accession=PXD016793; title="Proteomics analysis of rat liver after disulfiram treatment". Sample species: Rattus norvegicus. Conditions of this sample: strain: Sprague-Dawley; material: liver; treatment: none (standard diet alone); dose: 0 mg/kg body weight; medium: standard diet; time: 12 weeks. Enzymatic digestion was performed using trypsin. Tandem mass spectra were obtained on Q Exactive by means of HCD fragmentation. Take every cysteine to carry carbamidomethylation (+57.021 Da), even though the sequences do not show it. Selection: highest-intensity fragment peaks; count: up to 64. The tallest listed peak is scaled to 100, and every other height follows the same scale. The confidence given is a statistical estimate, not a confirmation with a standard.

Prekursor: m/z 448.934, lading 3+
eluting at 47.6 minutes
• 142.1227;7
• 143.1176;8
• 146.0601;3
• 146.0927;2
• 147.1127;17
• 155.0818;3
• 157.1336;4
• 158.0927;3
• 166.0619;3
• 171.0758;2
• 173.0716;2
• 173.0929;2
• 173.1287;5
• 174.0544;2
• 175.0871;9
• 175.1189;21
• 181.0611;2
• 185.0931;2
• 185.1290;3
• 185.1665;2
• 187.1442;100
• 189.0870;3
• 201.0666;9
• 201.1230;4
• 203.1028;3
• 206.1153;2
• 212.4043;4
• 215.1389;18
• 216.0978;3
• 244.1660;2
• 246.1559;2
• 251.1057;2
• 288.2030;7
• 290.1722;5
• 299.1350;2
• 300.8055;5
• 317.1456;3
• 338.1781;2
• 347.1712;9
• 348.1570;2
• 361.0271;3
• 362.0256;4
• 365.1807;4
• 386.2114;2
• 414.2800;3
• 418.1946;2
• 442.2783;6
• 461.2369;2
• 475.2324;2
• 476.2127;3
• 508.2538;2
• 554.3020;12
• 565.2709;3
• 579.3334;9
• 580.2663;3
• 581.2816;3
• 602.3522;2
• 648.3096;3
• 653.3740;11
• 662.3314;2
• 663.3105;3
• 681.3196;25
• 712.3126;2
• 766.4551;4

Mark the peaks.
175.1189 is y1 | 288.2030 is y2 | 554.3020 is y4 | 653.3740 is y5 | 766.4551 is y6 | 442.2783 is b4 | 579.3334 is b5 | 290.1722 is b5 2+ | 158.0927 is y1-NH3 | 414.2800 is a4

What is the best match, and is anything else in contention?
RITAHLVHELR
Conf.: very high, 99%

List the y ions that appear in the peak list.
y1, y2, y4, y5 and y6.

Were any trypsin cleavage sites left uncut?
Yes, 1: after R1.